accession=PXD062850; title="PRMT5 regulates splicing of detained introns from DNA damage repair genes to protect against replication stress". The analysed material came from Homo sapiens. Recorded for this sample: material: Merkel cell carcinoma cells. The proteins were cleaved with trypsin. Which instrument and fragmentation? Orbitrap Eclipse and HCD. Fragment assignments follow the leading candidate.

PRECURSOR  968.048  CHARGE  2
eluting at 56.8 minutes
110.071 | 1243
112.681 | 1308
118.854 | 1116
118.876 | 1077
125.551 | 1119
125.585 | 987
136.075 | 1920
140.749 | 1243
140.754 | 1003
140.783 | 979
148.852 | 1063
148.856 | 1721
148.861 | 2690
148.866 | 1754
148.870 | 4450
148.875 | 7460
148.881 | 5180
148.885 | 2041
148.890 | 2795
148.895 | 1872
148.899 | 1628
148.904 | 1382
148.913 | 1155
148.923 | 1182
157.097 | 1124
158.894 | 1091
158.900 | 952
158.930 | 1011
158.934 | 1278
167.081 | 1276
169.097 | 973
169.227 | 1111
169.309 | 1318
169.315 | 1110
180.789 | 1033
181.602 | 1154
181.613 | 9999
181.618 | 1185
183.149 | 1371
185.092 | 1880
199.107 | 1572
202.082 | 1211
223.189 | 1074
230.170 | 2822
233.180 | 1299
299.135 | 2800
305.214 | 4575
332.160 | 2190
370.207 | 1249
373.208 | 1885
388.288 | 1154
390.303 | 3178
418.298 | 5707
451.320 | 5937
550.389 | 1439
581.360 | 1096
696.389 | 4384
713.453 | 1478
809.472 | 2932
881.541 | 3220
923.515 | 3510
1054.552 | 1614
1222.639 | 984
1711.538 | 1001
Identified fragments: [(136.075, "Imm-Y"), (305.214, "tag ion"), (332.160, "int. PAY"), (390.303, "a1"), (418.298, "b1"), (451.320, "y1"), (550.389, "y2"), (581.360, "b2"), (696.389, "b3"), (713.453, "y3"), (809.472, "b4"), (881.541, "y5"), (923.515, "b5"), (1054.552, "b6"), (1222.639, "b8")]
Proposed peptide: [TMTpro]-LYDLNMPAYVK[TMTpro], 99%
Mods: a TMTpro tag on the N-terminus and a TMTpro tag on K11
Chemical formula: C78[13C]14H145N15[15N]4O23S
Matched intensity: 33%
Bonds covered: 9 of 10
From protein: SH2/SH3 adapter protein NCK1 (NCK1, P16333)
Location: 104-114
Protein's organism: Homo sapiens
Observed mass: 1934.081 Da